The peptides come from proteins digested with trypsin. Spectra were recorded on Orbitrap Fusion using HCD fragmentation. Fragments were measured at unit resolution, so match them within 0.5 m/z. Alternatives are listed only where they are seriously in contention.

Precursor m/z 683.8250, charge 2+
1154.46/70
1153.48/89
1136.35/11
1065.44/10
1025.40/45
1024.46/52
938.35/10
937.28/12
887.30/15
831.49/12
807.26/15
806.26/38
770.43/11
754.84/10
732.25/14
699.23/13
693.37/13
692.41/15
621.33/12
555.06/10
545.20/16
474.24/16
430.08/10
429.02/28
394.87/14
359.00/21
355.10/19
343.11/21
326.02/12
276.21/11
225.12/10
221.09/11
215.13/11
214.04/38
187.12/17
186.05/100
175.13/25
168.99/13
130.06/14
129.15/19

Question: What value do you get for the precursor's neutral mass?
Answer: It is 1365.635 Da, since (m/z − 1.00728) × 2 gives that value.

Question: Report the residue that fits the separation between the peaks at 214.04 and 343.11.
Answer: The gap amounts to 129.07; the matching residue is glutamate (E) at residue mass 129.04.

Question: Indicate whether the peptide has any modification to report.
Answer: No, there is none to report.

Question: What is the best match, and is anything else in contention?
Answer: NVESMNFAGIER - 0.99

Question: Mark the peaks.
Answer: 175.13: y1, 474.24: y4, 545.20: y5, 692.41: y6, 806.26: y7, 937.28: y8, 1024.46: y9, 1153.48: y10, 214.04: b2, 343.11: b3, 326.02: b3-NH3, 186.05: a2, 807.26: y7 M+1, 1154.46: y10 M+1

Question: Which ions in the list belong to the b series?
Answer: b2 and b3.